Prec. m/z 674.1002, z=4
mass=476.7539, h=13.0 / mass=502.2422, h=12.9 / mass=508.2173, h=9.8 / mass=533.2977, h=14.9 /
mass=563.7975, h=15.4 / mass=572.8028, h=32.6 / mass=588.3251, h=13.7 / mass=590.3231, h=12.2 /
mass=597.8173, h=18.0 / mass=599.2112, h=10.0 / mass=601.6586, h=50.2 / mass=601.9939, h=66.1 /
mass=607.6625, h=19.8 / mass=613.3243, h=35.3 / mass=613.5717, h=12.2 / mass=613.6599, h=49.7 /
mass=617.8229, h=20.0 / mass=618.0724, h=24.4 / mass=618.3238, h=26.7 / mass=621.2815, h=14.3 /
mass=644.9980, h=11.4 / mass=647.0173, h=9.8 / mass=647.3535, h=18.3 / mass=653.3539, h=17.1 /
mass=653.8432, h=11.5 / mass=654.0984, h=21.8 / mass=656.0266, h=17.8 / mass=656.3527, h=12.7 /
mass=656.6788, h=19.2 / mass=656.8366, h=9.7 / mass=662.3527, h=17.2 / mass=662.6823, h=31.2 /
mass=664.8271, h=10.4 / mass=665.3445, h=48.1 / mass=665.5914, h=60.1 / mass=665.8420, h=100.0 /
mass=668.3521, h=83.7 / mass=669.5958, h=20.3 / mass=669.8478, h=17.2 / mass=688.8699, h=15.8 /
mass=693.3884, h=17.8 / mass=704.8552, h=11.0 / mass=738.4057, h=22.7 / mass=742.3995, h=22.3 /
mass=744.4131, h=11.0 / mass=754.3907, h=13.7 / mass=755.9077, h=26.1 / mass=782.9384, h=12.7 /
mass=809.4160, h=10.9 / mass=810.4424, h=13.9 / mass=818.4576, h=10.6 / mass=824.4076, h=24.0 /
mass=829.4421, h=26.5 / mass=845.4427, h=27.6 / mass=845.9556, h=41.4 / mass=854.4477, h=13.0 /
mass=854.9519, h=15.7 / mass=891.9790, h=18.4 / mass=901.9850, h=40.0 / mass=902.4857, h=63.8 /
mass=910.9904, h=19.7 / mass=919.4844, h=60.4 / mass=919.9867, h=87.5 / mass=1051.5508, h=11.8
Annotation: y4 = 588.3251, y6 = 744.4131, y14++ = 782.9384, y15++ = 818.4576, y19+++ = 693.3884, y20+++ = 742.3995, y22++++ = 617.8229, b5-NH3 = 599.2112, b15-H2O++ = 824.4076, precursor-H2O++++ = 669.5958, precursor-NH3++++ = 669.8478, y22++++ isotope = 618.0724, y22++++ 2nd isotope = 618.3238
Best hit: QPNEM[Oxidation]IDTIAITKGHGVQGVVQRW (highly likely, 90%)
Modified residues: oxidation on M5; Elemental formula: C117H189N35O36S; Share of listed intensity explained: 14%; Backbone bonds with an ion: 7 of 23; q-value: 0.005

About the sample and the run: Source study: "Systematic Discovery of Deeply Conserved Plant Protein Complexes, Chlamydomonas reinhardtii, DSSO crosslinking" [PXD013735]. Sampled organism(s): Chlamydomonas reinhardtii. Sample conditions: run type: fraction series; strain: UTEX 90; material: whole-cell native extract; treatment: DSSO crosslinking (0.5 mM, 1 hour); extract: size exclusion chromatography fraction of native extract; fraction: SEC fraction 10. The protease used was chymotrypsin. Acquisition: CID on Orbitrap Fusion Lumos.